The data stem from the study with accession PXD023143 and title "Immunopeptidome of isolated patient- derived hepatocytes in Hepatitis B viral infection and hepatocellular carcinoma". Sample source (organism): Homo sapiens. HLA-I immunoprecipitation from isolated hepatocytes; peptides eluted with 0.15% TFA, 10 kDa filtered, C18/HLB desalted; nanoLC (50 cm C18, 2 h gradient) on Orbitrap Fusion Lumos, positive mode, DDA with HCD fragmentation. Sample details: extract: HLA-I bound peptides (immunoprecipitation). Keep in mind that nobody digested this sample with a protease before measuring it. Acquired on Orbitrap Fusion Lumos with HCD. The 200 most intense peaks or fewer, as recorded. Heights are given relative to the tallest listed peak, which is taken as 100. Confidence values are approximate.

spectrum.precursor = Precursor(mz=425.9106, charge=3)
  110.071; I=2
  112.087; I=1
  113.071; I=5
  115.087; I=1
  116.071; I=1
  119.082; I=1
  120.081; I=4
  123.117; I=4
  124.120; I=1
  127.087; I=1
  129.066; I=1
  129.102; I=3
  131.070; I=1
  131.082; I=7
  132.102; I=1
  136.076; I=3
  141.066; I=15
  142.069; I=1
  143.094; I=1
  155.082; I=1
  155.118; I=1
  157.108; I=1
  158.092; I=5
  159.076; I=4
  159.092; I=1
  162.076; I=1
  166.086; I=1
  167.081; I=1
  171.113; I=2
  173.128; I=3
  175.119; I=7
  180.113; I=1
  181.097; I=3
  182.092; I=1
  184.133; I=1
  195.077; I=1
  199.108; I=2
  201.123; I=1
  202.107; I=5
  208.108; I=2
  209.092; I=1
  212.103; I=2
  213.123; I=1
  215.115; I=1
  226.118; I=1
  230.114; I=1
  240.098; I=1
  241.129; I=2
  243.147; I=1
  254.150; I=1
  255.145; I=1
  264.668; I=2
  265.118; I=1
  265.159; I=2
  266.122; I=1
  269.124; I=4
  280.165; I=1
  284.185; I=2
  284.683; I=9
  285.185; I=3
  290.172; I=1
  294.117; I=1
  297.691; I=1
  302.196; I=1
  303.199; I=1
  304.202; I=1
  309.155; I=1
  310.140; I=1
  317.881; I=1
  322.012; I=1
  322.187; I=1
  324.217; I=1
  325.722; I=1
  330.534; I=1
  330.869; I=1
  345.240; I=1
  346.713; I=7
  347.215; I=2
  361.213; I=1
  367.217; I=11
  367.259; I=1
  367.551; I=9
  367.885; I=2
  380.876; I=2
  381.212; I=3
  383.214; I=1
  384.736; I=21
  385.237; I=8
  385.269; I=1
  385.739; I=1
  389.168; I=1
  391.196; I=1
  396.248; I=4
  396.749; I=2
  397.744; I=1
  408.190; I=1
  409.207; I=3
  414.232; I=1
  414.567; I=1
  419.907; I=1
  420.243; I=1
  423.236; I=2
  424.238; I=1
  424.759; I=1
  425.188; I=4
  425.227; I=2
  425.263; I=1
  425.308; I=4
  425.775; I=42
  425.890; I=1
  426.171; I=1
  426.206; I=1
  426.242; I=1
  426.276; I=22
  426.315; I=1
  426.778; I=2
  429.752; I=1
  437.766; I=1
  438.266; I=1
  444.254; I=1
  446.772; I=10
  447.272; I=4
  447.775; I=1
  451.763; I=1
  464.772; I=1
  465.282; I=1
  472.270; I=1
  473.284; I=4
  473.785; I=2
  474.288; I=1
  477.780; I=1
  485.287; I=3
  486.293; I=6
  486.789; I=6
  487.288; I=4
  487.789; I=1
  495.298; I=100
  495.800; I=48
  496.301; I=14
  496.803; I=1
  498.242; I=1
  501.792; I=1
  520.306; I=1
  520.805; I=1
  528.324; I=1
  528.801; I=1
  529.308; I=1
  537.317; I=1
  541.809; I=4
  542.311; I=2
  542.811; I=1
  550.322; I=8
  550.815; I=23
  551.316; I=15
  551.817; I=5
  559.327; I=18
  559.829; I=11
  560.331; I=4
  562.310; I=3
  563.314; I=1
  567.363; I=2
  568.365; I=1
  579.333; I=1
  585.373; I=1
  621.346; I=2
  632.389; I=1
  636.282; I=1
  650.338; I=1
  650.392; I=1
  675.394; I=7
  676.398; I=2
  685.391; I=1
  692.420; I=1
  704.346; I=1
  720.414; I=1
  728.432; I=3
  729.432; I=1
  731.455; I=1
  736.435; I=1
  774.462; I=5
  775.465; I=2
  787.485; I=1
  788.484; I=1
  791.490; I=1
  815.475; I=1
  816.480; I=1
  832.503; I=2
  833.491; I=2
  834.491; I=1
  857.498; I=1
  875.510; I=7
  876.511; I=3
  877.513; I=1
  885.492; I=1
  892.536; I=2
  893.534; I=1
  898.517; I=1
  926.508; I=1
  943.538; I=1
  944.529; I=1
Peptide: GTQPTVLRTFR, 99%
Modifications: none
Error: +0.4 ppm
Backbone bonds with an ion: 9 of 10
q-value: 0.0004
Order not shown by the fragments: G1-T2
Assigned peaks:
175.12 y1
322.19 y2
423.24 y3
579.33 y4
290.17 y4^2+
692.42 y5
346.71 y5^2+
791.49 y6
396.25 y6^2+
892.54 y7
446.77 y7^2+
495.30 y8^2+
330.53 y8^3+
559.33 y9^2+
159.08 b2
157.11 y1-H2O
158.09 y1-NH3
562.31 y4-NH3
675.39 y5-NH3
774.46 y6-NH3
875.51 y7-NH3
437.77 y7-H2O^2+
486.29 y8-H2O^2+
486.79 y8-NH3^2+
550.32 y9-H2O^2+
550.82 y9-NH3^2+
141.07 b2-H2O
269.12 b3-H2O
131.08 a2
419.91 p-H2O^3+
171.11 int. PT-CO
173.13 int. TV-CO
181.10 int. PT-H2O
199.11 int. PT
201.12 int. TV
212.10 int. TQ-H2O
226.12 int. QP
230.11 int. TQ
567.36 int. PTVLR
112.09 immonium R-NH3
120.08 immonium F
142.07 b2-H2O iso1
330.87 y8^3+ iso1
347.22 y5^2+ iso1
396.75 y6^2+ iso1
420.24 p-H2O^3+ iso1
424.24 y3 iso1
438.27 y7-H2O^2+ iso1
447.27 y7^2+ iso1
447.78 y7^2+ iso2
487.29 y8-NH3^2+ iso1
487.79 y8-NH3^2+ iso2
495.80 y8^2+ iso1
496.30 y8^2+ iso2
496.80 y8^2+ iso3
551.32 y9-NH3^2+ iso1
551.82 y9-NH3^2+ iso2
559.83 y9^2+ iso1
560.33 y9^2+ iso2
563.31 y4-NH3 iso1
568.37 int. PTVLR iso1
676.40 y5-NH3 iso1
775.47 y6-NH3 iso1
876.51 y7-NH3 iso1
877.51 y7-NH3 iso2
893.53 y7 iso1